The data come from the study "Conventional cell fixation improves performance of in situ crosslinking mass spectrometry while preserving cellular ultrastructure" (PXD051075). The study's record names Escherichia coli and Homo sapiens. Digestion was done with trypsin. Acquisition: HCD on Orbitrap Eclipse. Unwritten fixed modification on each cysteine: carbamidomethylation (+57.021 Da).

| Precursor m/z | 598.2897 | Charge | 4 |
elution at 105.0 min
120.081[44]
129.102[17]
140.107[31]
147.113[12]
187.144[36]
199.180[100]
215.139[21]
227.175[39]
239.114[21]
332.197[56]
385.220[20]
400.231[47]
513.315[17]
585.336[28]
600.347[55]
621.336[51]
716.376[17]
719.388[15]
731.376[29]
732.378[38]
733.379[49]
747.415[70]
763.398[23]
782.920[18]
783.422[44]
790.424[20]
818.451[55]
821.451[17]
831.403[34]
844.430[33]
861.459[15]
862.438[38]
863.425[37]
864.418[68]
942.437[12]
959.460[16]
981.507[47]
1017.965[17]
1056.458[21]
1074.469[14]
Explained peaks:
147.11  y1 +K
385.22  y3 +HT
585.34  y5 +SI
716.38  y6 +M
831.40  y7 +N[Deamidated]
959.46  y8 +Q
1017.97  y18 2+
227.18  b2 +LL
129.10  y1-H2O
942.44  y8-NH3
199.18  a2
Best match: LLEGEESRLESGMQN[Deamidated]MSIHTK (prob. 90%)
Mods: deamidation on N15
Elemental formula: C98H164N28O37S2
Error: +1.8 ppm
Matched intensity: 23%
Backbone bonds with an ion: 8 of 20
Protein: Keratin, type II cytoskeletal 8 (KRT8, P05787)